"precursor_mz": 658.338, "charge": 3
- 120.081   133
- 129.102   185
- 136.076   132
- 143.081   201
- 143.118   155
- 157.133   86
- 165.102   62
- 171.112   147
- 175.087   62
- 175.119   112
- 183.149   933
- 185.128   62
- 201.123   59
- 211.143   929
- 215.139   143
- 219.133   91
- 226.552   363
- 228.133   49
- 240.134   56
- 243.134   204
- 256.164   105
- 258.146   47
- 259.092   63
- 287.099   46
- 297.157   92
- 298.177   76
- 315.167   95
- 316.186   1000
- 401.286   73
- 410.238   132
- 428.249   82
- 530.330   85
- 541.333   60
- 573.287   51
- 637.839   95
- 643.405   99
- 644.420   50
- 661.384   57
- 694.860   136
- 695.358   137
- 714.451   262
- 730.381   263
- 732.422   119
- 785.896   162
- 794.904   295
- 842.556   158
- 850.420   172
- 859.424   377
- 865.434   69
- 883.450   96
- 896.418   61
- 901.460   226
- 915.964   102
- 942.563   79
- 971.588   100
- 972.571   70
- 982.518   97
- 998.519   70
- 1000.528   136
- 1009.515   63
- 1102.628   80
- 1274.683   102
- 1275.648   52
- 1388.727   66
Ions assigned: 859.424 = y(15)++; 794.904 = y(14)++; 730.381 = y(13)++; 714.451 = y(6); 143.081 = b(2); 850.420 = y(15)-H2O++; 785.896 = y(14)-H2O++; 695.358 = y(12)++ iso1; 694.860 = y(12)++; 175.119 = y(1); 256.164 = b(3); 1274.683 = y(11); 915.964 = y(16)++; 971.588 = y(8); 637.839 = y(11)++; 530.330 = y(4); 1102.628 = y(9); 401.286 = y(3); 1388.727 = y(12); 573.287 = y(15)+++; 287.099 = internal NGD
ID: AALEEANGDMEKAIEILR
P(correct): 0.99
Molecular formula: C83H141N23O30S
Calculated mass: 1971.9935 Da
Intensity explained: 30%
Bond coverage: 12 of 17
Protein match: Elongation factor Ts (tsf, A0AAE5XDG2)
Protein positions: 24-41
Taxon: Fervidobacterium changbaicum
Neutral mass: 1971.992 Da
Order taken from the database: G8-D9, E11-K12, A13-I14

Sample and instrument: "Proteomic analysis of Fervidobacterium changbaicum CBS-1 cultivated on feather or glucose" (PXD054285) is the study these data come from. Sample organism: Fervidobacterium changbaicum. Conditions of this sample: strain: CBS-1; genome: CP026721. Proteins were cut into peptides with trypsin. For these measurements the instrument was Orbitrap Exploris 480.